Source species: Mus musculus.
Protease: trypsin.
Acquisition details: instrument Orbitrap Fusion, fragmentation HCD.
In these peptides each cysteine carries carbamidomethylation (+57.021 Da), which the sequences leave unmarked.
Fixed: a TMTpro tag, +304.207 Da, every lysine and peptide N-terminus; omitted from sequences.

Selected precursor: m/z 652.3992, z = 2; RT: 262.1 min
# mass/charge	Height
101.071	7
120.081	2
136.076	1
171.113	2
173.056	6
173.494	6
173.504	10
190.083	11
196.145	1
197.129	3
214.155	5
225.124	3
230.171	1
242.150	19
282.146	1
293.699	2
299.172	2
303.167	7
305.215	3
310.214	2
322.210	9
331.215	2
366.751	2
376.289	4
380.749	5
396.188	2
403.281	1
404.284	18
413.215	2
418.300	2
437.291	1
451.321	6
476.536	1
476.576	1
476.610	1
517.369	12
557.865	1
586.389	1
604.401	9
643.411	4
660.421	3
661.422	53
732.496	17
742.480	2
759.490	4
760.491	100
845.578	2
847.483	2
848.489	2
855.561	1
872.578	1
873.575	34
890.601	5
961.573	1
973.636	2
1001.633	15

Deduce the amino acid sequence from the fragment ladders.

Charge 2+ and m/z 652.3992 put the neutral mass of the precursor at 1302.784 Da.

We read the b series from the N-terminus, starting from a proton (1.007):
b1 404.284: +403.277 = V with the terminal +304.21
b2 517.369: +113.085 = L/I
b3 604.401: +87.032 = S
b4 661.422: +57.021 = G
b5 760.491: +99.069 = V
b6 873.575: +113.084 = L/I
b7 1001.633: +128.058 = Q
Step from the last b ion to MH+ less water: 284.15 = a mass that would fit Q + R

From these steps alone: VLSGVLQ[284.15 Da]. Mass does not tell L from I, so L stands for either.

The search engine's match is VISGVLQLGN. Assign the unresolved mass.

284.15 = LGN (calculated 284.148)
Whole peptide: calculated 1302.783 Da, measured 1302.784.

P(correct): 99%
Fragment ions:
| m/z | ion |
|---|---|
| 101.071 | imm(Q) |
| 171.113 | int(LG) |
| 173.056 | y2-NH3 |
| 190.083 | y2 |
| 214.155 | int(LQ-CO) |
| 242.150 | int(LQ) |
| 299.172 | int(QLG) |
| 303.167 | y3 |
| 305.215 | whole tag |
| 376.289 | a1 |
| 404.284 | b1 |
| 413.215 | y4-H2O |
| 517.369 | b2 |
| 586.389 | b3-H2O |
| 604.401 | b3 |
| 643.411 | b4-H2O |
| 661.422 | b4 |
| 732.496 | a5 |
| 742.480 | b5-H2O |
| 760.491 | b5 |
| 845.578 | a6 |
| 855.561 | b6-H2O |
| 873.575 | b6 |
| 973.636 | a7 |
| 1001.633 | b7 |